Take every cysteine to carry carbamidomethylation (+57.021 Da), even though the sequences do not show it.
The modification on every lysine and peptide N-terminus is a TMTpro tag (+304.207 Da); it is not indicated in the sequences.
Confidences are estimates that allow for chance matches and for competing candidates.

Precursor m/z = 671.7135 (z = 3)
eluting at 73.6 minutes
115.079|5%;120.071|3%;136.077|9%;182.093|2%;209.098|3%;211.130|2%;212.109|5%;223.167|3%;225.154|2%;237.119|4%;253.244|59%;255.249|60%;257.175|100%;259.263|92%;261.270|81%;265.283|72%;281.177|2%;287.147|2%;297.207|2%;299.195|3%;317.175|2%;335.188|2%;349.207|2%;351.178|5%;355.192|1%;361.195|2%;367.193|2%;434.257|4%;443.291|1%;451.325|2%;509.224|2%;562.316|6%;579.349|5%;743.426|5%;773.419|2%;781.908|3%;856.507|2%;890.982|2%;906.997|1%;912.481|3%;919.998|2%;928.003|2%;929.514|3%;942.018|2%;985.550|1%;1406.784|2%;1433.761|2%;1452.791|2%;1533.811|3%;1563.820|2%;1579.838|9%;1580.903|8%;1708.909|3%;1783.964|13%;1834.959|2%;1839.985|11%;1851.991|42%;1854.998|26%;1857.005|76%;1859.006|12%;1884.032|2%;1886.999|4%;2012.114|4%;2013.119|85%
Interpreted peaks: 451.325 -> y1, 743.426 -> y3, 856.507 -> y4, 985.550 -> y5, 434.257 -> b1, 562.316 -> b2, 773.419 -> b4, 929.514 -> b5, 1433.761 -> b9, 781.908 -> b10^2+, 912.481 -> b5-17, 2013.119 -> parent, 136.077 -> imm Y
Hits:
1) EQPNRVEIYEK	fairly confident
Modifications: only the fixed ones; Error: -0.1 ppm; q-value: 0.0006; Observed mass: 2012.119 Da

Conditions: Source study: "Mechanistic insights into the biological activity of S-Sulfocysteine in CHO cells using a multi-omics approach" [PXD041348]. Organism: Cricetulus griseus. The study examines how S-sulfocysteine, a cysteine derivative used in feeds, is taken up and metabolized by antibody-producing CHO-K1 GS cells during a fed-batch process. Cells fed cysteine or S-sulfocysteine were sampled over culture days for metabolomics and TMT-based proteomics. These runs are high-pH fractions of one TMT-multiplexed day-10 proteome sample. Experimental condition: run type: fraction series; strain: CHO-K1 GS; material: cells; extract: tryptic peptides, high pH reversed-phase fraction; fraction: fraction 2. Digested with trypsin. MS/MS acquired on timsTOF Pro.